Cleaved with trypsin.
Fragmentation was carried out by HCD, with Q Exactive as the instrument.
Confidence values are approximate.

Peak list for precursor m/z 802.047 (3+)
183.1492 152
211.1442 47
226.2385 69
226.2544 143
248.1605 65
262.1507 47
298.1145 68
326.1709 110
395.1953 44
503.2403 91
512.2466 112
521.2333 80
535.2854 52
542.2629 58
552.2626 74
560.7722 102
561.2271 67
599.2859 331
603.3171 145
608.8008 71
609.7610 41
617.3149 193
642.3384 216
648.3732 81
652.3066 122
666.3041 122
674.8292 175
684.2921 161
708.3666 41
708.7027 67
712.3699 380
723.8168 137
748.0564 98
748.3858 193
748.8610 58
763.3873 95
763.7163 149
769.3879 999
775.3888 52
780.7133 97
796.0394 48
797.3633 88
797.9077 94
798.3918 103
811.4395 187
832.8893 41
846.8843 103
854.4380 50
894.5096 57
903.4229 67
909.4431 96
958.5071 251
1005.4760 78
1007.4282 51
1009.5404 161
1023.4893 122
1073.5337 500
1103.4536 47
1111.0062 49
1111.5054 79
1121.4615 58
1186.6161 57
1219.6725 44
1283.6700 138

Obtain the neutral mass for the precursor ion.
M = (m/z − 1.00728) × 3 = 2403.119 Da.

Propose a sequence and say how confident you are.
GGS[Phospho]GGPKEEKNPIDFVLGFM[Oxidation]TK - 0.99

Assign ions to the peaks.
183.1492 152 int. PI-CO
211.1442 47 int. PI
226.2385 69 n/a
226.2544 143 n/a
248.1605 65 y2
262.1507 47 n/a
298.1145 68 b5-H3PO4
326.1709 110 int. PID
395.1953 44 y3
503.2403 91 n/a
512.2466 112 b11-H3PO4++
521.2333 80 n/a
535.2854 52 y5-CH4SO
542.2629 58 y4
552.2626 74 n/a
560.7722 102 b12-H3PO4++
561.2271 67 n/a
599.2859 331 y5
603.3171 145 n/a
608.8008 71 n/a
609.7610 41 b12++
617.3149 193 b13-H3PO4++
642.3384 216 y11++
648.3732 81 y6-CH4SO
652.3066 122 b8-H3PO4
666.3041 122 b13++
674.8292 175 b14-H3PO4++
684.2921 161 n/a
708.3666 41 y19+++
708.7027 67 y19+++ 13C
712.3699 380 y6
723.8168 137 b14++
748.0564 98 n/a
748.3858 193 n/a
748.8610 58 n/a
763.3873 95 n/a
763.7163 149 n/a
769.3879 999 precursor-H3PO4+++
775.3888 52 n/a
780.7133 97 precursor-CH4SO+++
796.0394 48 precursor-H2O+++
797.3633 88 n/a
797.9077 94 n/a
798.3918 103 n/a
811.4395 187 y7
832.8893 41 n/a
846.8843 103 b16++
854.4380 50 b17-H3PO4++
894.5096 57 y8-CH4SO
903.4229 67 b17++
909.4431 96 b10-H3PO4
958.5071 251 y8
1005.4760 78 b19++
1007.4282 51 b10
1009.5404 161 y9-CH4SO
1023.4893 122 b11-H3PO4
1073.5337 500 y9
1103.4536 47 b11-H2O
1111.0062 49 n/a
1111.5054 79 n/a
1121.4615 58 b11
1186.6161 57 y10
1219.6725 44 y11-CH4SO
1283.6700 138 y11